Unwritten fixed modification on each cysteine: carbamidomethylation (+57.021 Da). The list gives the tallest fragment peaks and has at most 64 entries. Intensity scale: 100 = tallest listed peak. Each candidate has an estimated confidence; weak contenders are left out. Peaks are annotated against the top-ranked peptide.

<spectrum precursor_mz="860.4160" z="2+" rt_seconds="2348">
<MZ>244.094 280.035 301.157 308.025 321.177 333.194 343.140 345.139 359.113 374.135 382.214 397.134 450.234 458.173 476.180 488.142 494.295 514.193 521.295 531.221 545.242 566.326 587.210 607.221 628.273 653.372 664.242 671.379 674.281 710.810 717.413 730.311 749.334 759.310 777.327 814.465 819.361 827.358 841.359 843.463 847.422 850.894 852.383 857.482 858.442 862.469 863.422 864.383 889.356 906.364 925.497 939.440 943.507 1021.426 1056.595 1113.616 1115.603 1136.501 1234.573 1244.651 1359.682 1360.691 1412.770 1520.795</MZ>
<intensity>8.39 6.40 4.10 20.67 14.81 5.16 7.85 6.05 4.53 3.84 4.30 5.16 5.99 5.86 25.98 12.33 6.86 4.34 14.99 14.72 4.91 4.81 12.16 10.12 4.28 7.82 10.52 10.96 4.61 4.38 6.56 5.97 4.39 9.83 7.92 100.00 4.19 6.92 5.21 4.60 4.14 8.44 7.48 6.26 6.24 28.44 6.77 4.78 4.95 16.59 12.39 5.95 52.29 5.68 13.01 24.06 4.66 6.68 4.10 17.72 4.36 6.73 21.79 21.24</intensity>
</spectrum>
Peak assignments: {"321.177": "y3", "521.295": "y5", "717.413": "y7", "814.465": "y8", "943.507": "y9", "1056.595": "y10", "1113.616": "y11", "1244.651": "y12", "1359.682": "y13", "476.180": "b4", "607.221": "b5", "664.242": "b6", "777.327": "b7", "906.364": "b8", "925.497": "y9-18", "343.140": "b3-18", "458.173": "b4-18", "759.310": "b7-18", "749.334": "a7", "244.094": "QD internal", "345.139": "TQD internal", "494.295": "PPVSI internal", "1360.691": "y13 iso1"}
Rank 1: MTQDMGIEPPVSISSK
P(correct): 99%
Modified residues: none
Elemental formula: C72H122N18O26S2
Calculated mass: 1718.8219 Da
Precursor error: -2.6 ppm
Backbone bonds with an ion: 9 of 15
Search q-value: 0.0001
Residues the ladder does not order: M1-Q3, P10-V11, S12-I13, S14-K16

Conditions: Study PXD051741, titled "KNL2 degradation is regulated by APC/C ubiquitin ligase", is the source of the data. Biological source: Arabidopsis thaliana. Recorded for this sample: extract: IgG bead affinity purification, in-gel tryptic digest. Digestion protease: trypsin. Data acquired on maXis.